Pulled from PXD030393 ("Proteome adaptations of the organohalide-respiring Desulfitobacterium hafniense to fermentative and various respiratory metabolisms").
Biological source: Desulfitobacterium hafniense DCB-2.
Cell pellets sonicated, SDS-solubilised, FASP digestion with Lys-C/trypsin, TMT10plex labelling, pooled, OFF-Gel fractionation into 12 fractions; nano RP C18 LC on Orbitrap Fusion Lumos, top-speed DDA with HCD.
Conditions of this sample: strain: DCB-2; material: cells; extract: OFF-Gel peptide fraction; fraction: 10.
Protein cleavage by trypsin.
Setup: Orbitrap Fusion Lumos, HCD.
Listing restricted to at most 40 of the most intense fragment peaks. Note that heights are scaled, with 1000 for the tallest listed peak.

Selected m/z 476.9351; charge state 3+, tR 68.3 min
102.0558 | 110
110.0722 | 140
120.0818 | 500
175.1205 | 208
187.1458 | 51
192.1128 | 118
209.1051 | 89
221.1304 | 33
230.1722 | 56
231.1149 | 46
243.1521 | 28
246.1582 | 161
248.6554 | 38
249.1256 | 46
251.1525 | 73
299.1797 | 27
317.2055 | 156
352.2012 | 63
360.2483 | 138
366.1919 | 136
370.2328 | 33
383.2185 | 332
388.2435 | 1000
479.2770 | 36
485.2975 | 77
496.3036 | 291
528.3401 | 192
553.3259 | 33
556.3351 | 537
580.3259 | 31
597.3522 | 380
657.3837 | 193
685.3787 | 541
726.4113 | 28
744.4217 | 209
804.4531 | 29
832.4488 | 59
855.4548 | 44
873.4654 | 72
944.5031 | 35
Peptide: [+229.1629]-SAPAEFTLHAR 99%
PTMs: a TMT 6/10/11-plex tag on the N-terminus | Formula: C61[13C]4H102N17[15N]O18 | Calculated mass: 1427.7724 Da | Precursor error: +7.7 ppm | Intensity explained: 98% | Bonds covered: 10 of 10 | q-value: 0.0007 | Species: Desulfitobacterium hafniense | Neutral mass: 1427.783 Da | Order not shown by the fragments: none
Assignments:
388.2435,b2
685.3787,b5
556.3351,b4
120.0818,immonium F
597.3522,y5
383.2185,y3
496.3036,y4
744.4217,y6
175.1205,y1
657.3837,a5
528.3401,a4
246.1582,y2
317.2055,b1
110.0722,immonium H
360.2483,a2
366.1919,y3-NH3
192.1128,y3²⁺
102.0558,immonium E
209.1051,int HA
485.2975,b3
251.1525,int LH
873.4654,y7
352.2012,int TLH
832.4488,b6
230.1722,intact tag
249.1256,int FT
231.1149,int FT-H2O
855.4548,y7-H2O
248.6554,y4²⁺
479.2770,y4-NH3
944.5031,y8
221.1304,int FT-CO
370.2328,b2-H2O
580.3259,y5-NH3
804.4531,a6
726.4113,y6-H2O
299.1797,y5²⁺